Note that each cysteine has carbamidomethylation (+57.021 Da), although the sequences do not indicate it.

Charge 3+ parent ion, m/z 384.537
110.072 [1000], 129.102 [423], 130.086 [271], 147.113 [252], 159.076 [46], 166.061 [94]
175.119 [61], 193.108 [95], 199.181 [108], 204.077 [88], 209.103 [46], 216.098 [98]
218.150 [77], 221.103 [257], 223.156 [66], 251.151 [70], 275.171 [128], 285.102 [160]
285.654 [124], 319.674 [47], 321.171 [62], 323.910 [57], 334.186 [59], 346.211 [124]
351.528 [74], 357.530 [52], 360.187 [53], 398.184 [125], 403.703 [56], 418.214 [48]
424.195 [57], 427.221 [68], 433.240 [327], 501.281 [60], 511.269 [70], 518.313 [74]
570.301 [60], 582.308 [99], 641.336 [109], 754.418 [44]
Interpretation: M(+15.99)HLLAHSAGAK
Assignment confidence: 99%
Next best: none in contention
Molecular formula: C49H82N16O14S
Monoisotopic mass: 1150.5917 Da
Share of listed intensity explained: 81%
Backbone bonds with an ion: 9 of 10
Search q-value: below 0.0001
Fragment matches: immonium H (110.072) | y1-H2O (129.102) | y5 (433.240) | y1-NH3 (130.086) | b2-CH4SO (221.103) | y1 (147.113) | b2 (285.102) | y3 (275.171) | b3 (398.184) | y6++ (285.654) | y4 (346.211) | y7 (641.336) | b5 (582.308) | internal-SAG (216.098) | y2 (218.150) | internal-HL (251.151) | b4 (511.269) | internal-HL-CO (223.156) | y7++ (321.171) | y6 (570.301) | b3-CH4SO (334.186) | b7++ (403.703) | b6++ (360.187) | internal-SA (159.076) | internal-AH (209.103) | y8 (754.418)

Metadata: Biological source: Homo sapiens. Sample conditions: strain: VCaP; material: prostate cancer cell line. Peptides were generated by digestion with trypsin. MS/MS on Q Exactive Plus, fragmentation by HCD.